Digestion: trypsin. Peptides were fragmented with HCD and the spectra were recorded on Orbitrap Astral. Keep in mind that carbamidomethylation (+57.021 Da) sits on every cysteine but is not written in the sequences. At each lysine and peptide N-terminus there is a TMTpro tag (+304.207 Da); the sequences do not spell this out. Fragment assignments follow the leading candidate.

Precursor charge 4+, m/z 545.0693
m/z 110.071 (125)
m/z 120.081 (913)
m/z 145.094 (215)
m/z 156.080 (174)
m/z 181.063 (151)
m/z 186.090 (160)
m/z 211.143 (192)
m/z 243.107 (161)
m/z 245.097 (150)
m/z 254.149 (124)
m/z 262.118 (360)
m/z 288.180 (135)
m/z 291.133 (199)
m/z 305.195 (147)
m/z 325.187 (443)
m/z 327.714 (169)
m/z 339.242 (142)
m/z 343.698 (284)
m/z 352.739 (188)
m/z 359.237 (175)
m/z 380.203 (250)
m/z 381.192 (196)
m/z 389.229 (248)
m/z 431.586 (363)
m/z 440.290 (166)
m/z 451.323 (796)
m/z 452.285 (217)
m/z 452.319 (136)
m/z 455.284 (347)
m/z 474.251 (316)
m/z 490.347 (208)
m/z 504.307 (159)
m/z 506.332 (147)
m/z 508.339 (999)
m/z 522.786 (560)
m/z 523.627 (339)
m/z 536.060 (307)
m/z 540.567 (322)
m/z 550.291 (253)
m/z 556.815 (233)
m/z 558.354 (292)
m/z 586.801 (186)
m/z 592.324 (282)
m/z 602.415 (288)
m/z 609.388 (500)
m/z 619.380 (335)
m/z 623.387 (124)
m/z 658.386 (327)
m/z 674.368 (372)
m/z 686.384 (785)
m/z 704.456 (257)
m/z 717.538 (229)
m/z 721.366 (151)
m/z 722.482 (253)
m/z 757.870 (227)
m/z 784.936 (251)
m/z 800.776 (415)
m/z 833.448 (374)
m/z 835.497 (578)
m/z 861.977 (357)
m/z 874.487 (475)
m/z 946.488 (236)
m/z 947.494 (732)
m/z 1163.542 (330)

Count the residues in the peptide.
Peptide length = 15 residues.

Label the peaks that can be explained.
imm. F 120.08; y3^2+ 305.20; int NPL 325.19; y4-18^2+ 352.74; y1 451.32; b1 452.29; y2 508.34; precursor-18^4+ 540.57; y9-18^2+ 558.35; y3 609.39; a3 658.39; b3 686.38; y4-18 704.46; y4 722.48; b4 833.45; b5 947.49

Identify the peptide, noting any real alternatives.
FYAFNPLAGGLLTGK
P(correct): 0.99

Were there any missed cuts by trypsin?
No site was missed.

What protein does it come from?
Aldo-keto reductase family 7 member A3 (AKR7A3, O95154), residues 194 to 208.

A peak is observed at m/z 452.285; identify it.
m/z 452.285 corresponds to b1, i.e. the first residue (F), charge 1+.